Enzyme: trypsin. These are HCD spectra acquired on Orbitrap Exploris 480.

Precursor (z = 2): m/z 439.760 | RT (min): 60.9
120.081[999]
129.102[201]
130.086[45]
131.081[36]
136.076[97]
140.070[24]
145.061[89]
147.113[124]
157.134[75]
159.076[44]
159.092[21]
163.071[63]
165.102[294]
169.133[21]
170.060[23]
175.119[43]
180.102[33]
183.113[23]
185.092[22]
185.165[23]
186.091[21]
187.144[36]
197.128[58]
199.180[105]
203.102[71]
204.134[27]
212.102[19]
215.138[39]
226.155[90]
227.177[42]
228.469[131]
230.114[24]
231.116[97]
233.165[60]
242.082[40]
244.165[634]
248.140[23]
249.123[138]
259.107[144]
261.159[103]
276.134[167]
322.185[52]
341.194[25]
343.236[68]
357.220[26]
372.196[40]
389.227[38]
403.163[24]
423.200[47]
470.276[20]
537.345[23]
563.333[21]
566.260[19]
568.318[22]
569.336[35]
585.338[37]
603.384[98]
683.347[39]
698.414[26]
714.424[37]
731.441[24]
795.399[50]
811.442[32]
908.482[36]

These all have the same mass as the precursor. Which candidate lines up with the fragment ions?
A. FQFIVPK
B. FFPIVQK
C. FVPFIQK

FQFIVPK, listed as A.

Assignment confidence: very strong, 99%
Fragment annotation:
147.113 → y1+
244.165 → y2+
343.236 → y3+
603.384 → y5+
731.441 → y6+
276.134 → b2+
423.200 → b3+
129.102 → y1-H2O+
130.086 → y1-NH3+
226.155 → y2-H2O+
714.424 → y6-NH3+
259.107 → b2-NH3+
248.140 → a2+
169.133 → internal VP-CO
197.128 → internal VP
233.165 → internal FI-CO
261.159 → internal FI
120.081 → imm F
Likely interfering peptide: ITELM[Oxidation]QVLKDLNHGK (4+, m/z 439.49): y2+ 204.134, b2+ 215.138, y3+ 341.194, y5+ 568.318, y6+ 683.347, y7+ 811.442